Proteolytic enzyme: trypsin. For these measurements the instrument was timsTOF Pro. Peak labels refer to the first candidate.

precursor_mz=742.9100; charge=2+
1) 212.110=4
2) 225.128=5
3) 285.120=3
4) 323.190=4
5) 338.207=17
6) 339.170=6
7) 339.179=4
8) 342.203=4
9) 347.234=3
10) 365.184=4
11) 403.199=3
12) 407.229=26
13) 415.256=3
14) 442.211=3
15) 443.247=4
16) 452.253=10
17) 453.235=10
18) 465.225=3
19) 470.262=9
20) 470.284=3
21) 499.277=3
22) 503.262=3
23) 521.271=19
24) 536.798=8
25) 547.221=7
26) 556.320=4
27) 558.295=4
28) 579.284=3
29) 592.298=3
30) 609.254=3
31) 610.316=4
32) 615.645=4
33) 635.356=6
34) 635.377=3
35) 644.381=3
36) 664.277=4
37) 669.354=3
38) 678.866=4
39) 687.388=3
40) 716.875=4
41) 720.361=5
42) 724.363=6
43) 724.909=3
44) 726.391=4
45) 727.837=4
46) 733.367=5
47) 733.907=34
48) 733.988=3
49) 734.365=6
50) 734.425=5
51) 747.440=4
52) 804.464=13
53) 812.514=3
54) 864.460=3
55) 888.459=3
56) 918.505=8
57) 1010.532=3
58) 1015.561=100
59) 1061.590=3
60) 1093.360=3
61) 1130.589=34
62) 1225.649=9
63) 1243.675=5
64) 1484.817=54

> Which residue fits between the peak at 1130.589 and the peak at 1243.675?
Taking the difference yields 113.086, in agreement with leucine or isoleucine (L/I), residue mass 113.084.

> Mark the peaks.
407.229 = y3; 521.271 = y4; 747.440 = y6; 804.464 = y7; 918.505 = y8; 1015.561 = y9; 1130.589 = y10; 1243.675 = y11; 470.262 = b4; 503.262 = y4-H2O; 1225.649 = y11-H2O; 338.207 = b3-NH3; 452.253 = b4-H2O; 453.235 = b4-NH3; 733.907 = precursor-H2O++; 1484.817 = precursor; 342.203 = int(LLD)

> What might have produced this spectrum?
QLLDPNGILNPYK
Probability: 99%